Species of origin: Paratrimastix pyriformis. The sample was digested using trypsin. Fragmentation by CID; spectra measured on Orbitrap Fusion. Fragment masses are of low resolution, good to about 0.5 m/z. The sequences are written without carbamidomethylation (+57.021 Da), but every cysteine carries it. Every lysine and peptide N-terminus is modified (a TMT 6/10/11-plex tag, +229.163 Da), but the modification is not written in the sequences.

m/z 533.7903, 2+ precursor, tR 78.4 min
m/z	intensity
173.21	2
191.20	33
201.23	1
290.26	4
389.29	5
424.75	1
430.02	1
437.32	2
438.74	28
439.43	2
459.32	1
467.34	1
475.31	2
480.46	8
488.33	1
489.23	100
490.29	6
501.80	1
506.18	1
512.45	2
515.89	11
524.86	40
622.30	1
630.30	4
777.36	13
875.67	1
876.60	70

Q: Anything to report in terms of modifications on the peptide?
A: Negative.

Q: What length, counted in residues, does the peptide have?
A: Residues: 8.

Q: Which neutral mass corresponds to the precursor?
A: First m/z − 1.00728, then × 2: 1065.566 Da.

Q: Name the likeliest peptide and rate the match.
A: TQGNFVTA (very high, 99%)

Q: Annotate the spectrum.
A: 876.60 b6; 524.86 prec-H2O^2+; 191.20 y2; 777.36 b5; 630.30 b4; 290.26 y3; 437.32 y4

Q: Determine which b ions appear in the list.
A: b4, b5 and b6.